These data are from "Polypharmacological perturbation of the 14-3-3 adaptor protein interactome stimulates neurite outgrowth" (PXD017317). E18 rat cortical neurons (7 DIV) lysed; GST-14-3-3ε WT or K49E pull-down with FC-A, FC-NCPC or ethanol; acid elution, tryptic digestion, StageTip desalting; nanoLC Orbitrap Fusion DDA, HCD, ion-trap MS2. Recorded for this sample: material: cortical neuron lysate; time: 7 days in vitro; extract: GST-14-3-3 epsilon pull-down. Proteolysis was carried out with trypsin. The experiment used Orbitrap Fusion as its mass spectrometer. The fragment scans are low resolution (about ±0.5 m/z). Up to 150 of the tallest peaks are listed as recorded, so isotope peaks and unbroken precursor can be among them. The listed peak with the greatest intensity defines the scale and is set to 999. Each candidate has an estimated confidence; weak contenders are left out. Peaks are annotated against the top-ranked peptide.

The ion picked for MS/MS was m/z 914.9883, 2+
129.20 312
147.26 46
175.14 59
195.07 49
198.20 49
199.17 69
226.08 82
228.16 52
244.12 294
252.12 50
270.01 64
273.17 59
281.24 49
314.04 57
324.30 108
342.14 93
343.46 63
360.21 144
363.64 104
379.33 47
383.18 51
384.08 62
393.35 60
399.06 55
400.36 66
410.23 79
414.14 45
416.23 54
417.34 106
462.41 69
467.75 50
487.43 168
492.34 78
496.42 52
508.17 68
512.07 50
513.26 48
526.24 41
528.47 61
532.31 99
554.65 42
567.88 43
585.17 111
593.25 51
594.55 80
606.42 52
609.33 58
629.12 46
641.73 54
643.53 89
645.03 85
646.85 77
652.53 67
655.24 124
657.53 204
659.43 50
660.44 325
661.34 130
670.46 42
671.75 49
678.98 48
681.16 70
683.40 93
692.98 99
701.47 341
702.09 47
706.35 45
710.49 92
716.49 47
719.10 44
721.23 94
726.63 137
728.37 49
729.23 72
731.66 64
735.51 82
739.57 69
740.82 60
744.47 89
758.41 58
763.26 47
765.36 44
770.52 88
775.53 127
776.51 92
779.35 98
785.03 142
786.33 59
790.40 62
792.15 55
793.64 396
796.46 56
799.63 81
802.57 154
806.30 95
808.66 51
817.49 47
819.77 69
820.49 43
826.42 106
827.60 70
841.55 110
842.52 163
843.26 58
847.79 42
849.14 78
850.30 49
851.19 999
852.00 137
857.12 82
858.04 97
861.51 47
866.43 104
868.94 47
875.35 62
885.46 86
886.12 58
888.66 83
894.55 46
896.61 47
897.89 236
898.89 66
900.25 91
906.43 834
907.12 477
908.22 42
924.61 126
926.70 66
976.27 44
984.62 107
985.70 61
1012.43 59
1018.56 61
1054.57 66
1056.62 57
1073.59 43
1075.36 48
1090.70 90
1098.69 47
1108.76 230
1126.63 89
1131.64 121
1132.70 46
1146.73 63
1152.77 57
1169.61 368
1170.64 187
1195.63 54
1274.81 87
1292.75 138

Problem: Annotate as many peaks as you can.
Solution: 147.26 [y1 +K] | 244.12 [y2 +P] | 660.44 [y5 +FIR] | 775.53 [y6 +D] | 1146.73 [y9 +ENK] | 701.47 [y11++ +VR] | 858.04 [y14++ +PSE] | 683.40 [b7] | 1054.57 [b10 +ENK] | 1169.61 [b11 +D] | 793.64 [b14++ +FIR] | 129.20 [y1-H2O] | 758.41 [y6-NH3] | 885.46 [y7-H2O] | 281.24 [b4-H2O] | 410.23 [b5-H2O] | 655.24 [a7] | 906.43 [p-H2O++] | 661.34 [y5 13C] | 1170.64 [b11 13C]

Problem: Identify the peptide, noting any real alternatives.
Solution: GGPSEVRENKDFIRPK
Confidence in the match: almost certain
Runners-up: none close